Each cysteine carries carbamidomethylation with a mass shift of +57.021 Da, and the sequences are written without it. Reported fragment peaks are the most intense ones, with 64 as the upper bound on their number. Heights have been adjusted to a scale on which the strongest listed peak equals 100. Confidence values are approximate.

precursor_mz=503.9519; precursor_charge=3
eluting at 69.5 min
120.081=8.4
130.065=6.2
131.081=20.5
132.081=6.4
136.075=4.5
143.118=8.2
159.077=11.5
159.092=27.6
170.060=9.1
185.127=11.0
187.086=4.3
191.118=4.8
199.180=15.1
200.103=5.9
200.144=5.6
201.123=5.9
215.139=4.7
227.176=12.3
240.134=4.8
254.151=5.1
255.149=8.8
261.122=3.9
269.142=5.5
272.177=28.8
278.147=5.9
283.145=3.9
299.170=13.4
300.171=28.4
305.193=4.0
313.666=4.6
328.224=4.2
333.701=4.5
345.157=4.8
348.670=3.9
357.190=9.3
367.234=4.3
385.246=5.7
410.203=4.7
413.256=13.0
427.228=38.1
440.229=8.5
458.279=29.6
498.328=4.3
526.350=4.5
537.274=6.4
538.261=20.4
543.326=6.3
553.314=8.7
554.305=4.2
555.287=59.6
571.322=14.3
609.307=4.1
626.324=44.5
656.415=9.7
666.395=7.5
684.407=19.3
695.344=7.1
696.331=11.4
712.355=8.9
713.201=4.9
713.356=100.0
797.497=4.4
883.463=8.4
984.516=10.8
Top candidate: WLLLTGISAQQNR(+10)
ID confidence: very high
PTMs: a heavy SILAC label on R13 | Molecular formula: C61[13C]6H110N16[15N]4O19 | Calculated monoisotopic mass: 1508.8339 Da | Precursor error: -0.0 ppm | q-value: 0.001 | Measured neutral mass: 1508.834 Da
Annotation:
120.081=8.4 (?)
130.065=6.2 (?)
131.081=20.5 (int TG-CO)
132.081=6.4 (?)
136.075=4.5 (?)
143.118=8.2 (?)
159.077=11.5 (int TG)
159.092=27.6 (W immonium)
170.060=9.1 (?)
185.127=11.0 (y1)
187.086=4.3 (?)
191.118=4.8 (?)
199.180=15.1 (int LL-CO)
200.103=5.9 (int AQ)
200.144=5.6 (?)
201.123=5.9 (int IS)
215.139=4.7 (int LT)
227.176=12.3 (int LL)
240.134=4.8 (?)
254.151=5.1 (?)
255.149=8.8 (?)
261.122=3.9 (?)
269.142=5.5 (?)
272.177=28.8 (a2)
278.147=5.9 (y4++)
283.145=3.9 (?)
299.170=13.4 (y2)
300.171=28.4 (b2)
305.193=4.0 (?)
313.666=4.6 (y5++)
328.224=4.2 (int LLT)
333.701=4.5 (?)
345.157=4.8 (?)
348.670=3.9 (y6-NH3++)
357.190=9.3 (?)
367.234=4.3 (?)
385.246=5.7 (int LLTG)
410.203=4.7 (y3-NH3)
413.256=13.0 (b3)
427.228=38.1 (y3)
440.229=8.5 (?)
458.279=29.6 (?)
498.328=4.3 (?)
526.350=4.5 (?)
537.274=6.4 (y4-H2O)
538.261=20.4 (y4-NH3)
543.326=6.3 (?)
553.314=8.7 (?)
554.305=4.2 (?)
555.287=59.6 (y4)
571.322=14.3 (?)
609.307=4.1 (?)
626.324=44.5 (y5)
656.415=9.7 (a6)
666.395=7.5 (b6-H2O)
684.407=19.3 (b6)
695.344=7.1 (y6-H2O)
696.331=11.4 (y6-NH3)
712.355=8.9 (?)
713.201=4.9 (?)
713.356=100.0 (y6)
797.497=4.4 (b7)
883.463=8.4 (y8)
984.516=10.8 (y9)

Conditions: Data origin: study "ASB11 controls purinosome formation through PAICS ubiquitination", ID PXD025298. The sample was obtained from Homo sapiens. The enzyme used for digestion was trypsin. Fragmentation | HCD.